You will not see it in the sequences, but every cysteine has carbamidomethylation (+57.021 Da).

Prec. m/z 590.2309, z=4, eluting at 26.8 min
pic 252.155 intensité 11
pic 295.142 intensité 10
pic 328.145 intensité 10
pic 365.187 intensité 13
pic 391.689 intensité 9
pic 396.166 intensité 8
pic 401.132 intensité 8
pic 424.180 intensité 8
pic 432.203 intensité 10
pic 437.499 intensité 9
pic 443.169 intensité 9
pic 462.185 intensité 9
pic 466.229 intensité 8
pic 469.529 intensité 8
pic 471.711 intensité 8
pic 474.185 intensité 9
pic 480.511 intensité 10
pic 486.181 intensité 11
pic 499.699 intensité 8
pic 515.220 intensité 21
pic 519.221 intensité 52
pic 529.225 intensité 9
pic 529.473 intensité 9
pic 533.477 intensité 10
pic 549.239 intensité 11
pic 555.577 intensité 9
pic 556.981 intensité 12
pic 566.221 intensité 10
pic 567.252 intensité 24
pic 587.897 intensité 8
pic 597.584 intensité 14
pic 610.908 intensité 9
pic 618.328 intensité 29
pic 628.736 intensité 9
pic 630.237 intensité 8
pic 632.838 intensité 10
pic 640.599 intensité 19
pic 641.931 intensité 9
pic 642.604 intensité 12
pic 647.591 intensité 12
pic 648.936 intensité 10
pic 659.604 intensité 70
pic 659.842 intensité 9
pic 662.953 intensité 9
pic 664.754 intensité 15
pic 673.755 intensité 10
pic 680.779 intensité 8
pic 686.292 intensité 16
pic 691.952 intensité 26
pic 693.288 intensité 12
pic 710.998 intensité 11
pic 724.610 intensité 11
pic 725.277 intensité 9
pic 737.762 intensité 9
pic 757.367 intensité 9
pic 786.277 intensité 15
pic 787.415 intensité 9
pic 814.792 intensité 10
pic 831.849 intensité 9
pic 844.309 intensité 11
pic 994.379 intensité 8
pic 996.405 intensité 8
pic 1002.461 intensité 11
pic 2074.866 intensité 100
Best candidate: EGPGEEHFEDMAS[Phospho]DEDMKPK
Match probability: 90%
Also possible: none found
Molecular formula: C94H141N24O41PS2; Calculated monoisotopic mass: 2356.8865 Da; Neutral mass: 2356.894 Da; Stretches of unproven order: E1-G2, P3-E5, E6-E9, D10-E15, M17-K20
Fragment assignments:
pic 252.155 intensité 11 "y4^2"
pic 295.142 intensité 10 "n/a"
pic 328.145 intensité 10 "n/a"
pic 365.187 intensité 13 "y6-18^2"
pic 391.689 intensité 9 "n/a"
pic 396.166 intensité 8 "n/a"
pic 401.132 intensité 8 "n/a"
pic 424.180 intensité 8 "n/a"
pic 432.203 intensité 10 "n/a"
pic 437.499 intensité 9 "n/a"
pic 443.169 intensité 9 "n/a"
pic 462.185 intensité 9 "n/a"
pic 466.229 intensité 8 "n/a"
pic 469.529 intensité 8 "n/a"
pic 471.711 intensité 8 "n/a"
pic 474.185 intensité 9 "n/a"
pic 480.511 intensité 10 "n/a"
pic 486.181 intensité 11 "n/a"
pic 499.699 intensité 8 "n/a"
pic 515.220 intensité 21 "n/a"
pic 519.221 intensité 52 "n/a"
pic 529.225 intensité 9 "n/a"
pic 529.473 intensité 9 "n/a"
pic 533.477 intensité 10 "n/a"
pic 549.239 intensité 11 "n/a"
pic 555.577 intensité 9 "n/a"
pic 556.981 intensité 12 "n/a"
pic 566.221 intensité 10 "n/a"
pic 567.252 intensité 24 "y10-98^2"
pic 587.897 intensité 8 "n/a"
pic 597.584 intensité 14 "n/a"
pic 610.908 intensité 9 "n/a"
pic 618.328 intensité 29 "y5"
pic 628.736 intensité 9 "n/a"
pic 630.237 intensité 8 "y15^3"
pic 632.838 intensité 10 "n/a"
pic 640.599 intensité 19 "n/a"
pic 641.931 intensité 9 "n/a"
pic 642.604 intensité 12 "n/a"
pic 647.591 intensité 12 "n/a"
pic 648.936 intensité 10 "n/a"
pic 659.604 intensité 70 "n/a"
pic 659.842 intensité 9 "n/a"
pic 662.953 intensité 9 "n/a"
pic 664.754 intensité 15 "y11-18^2"
pic 673.755 intensité 10 "y11^2"
pic 680.779 intensité 8 "n/a"
pic 686.292 intensité 16 "n/a"
pic 691.952 intensité 26 "n/a"
pic 693.288 intensité 12 "n/a"
pic 710.998 intensité 11 "n/a"
pic 724.610 intensité 11 "y18^3"
pic 725.277 intensité 9 "n/a"
pic 737.762 intensité 9 "n/a"
pic 757.367 intensité 9 "n/a"
pic 786.277 intensité 15 "n/a"
pic 787.415 intensité 9 "n/a"
pic 814.792 intensité 10 "n/a"
pic 831.849 intensité 9 "n/a"
pic 844.309 intensité 11 "n/a"
pic 994.379 intensité 8 "b9-18"
pic 996.405 intensité 8 "n/a"
pic 1002.461 intensité 11 "y9-98"
pic 2074.866 intensité 100 "n/a"

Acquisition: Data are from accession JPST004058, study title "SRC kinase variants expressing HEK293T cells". The analysed material came from Homo sapiens. Sample details: strain: HEK293T; material: cell lysate; extract: TiO2 phosphopeptide enrichment; genotype: GFP only (control). Cleavage enzyme: trypsin.